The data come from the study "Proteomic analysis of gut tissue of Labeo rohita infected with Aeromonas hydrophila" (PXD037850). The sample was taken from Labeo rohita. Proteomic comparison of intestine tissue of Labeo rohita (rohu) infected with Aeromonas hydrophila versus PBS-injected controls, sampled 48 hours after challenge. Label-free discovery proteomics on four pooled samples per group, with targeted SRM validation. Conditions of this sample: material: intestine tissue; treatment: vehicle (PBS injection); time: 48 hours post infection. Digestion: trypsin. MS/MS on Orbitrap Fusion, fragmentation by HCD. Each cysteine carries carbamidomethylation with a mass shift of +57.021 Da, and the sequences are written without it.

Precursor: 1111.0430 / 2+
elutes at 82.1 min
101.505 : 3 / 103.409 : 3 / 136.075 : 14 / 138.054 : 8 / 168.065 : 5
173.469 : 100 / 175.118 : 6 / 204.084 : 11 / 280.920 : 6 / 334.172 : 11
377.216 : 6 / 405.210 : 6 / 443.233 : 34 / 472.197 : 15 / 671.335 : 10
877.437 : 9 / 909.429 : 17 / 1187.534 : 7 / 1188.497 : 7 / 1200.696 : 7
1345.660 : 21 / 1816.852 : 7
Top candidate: IGYAPTTGDPIEEFTSVPGNR (0.90)
PTMs: none
Mass error: +0.7 ppm
Intensity explained: 41%
Bonds covered: 6 of 20
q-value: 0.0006
Source protein: Collagen alpha-1(XII) chain (ROHU_008913, A0A498M2L1)
Taxon: Labeo rohita
Order not fixed by the main ion series: I1-Y3, P5-D9, P10-E13, F14-V17, P18-N20
Labelled peaks: 136.075 = Y immonium, 175.118 = y1+, 334.172 = b3+, 377.216 = a4+, 405.210 = b4+, 443.233 = y4+, 472.197 = PTTGD internal, 877.437 = y8+, 1345.660 = y12+, 1816.852 = y17+